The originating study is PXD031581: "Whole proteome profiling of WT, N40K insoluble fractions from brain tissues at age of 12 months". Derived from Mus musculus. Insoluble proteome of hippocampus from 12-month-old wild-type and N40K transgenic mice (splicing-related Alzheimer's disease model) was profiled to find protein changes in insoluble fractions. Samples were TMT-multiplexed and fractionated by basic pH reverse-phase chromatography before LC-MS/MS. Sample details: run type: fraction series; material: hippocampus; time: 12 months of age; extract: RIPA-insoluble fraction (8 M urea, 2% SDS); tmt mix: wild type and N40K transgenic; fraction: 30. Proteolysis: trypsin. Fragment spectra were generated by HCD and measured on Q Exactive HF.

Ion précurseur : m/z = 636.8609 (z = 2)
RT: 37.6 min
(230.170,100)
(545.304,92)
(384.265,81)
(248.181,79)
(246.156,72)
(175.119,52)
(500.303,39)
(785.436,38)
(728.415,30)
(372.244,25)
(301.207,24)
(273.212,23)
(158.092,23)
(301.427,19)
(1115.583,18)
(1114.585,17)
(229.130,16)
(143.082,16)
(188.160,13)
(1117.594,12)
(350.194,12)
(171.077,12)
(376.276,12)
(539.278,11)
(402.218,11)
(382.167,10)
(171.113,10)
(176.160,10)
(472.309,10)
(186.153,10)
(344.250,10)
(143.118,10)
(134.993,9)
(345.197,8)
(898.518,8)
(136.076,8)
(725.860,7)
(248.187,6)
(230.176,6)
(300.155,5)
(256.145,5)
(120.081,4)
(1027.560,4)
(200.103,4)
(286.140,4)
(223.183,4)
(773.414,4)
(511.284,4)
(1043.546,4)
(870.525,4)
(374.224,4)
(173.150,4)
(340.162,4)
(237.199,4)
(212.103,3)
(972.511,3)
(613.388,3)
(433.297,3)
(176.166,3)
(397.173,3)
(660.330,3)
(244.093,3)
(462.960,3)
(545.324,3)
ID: (+229.16)-AAQLDGLEAR
Confidence: 0.99
Modifications: a TMT 6/10/11-plex tag on the N-terminus; Molecular formula: C51[13C]4H94N15[15N]O18; Monoisotopic mass: 1271.7037 Da; Precursor error: +2.8 ppm; Intensity explained: 58%; Bonds covered: 9 of 9; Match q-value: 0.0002; Neutral mass: 1271.707 Da
Identified fragments: 143.118 is internal-GL-CO, 158.092 is y1-NH3, 171.113 is internal-GL, 175.119 is y1, 200.103 is internal-AQ, 229.130 is y2-NH3, 230.170 is cleaved tag, 246.156 is y2, 273.212 is a1, 286.140 is internal-LDG, 300.155 is internal-GLE, 301.207 is b1, 344.250 is a2, 372.244 is b2, 472.309 is a3, 500.303 is b3, 545.304 is y5, 613.388 is b4, 660.330 is y6, 728.415 is b5, 773.414 is y7, 785.436 is b6, 870.525 is a7, 898.518 is b7, 972.511 is y9, 1027.560 is b8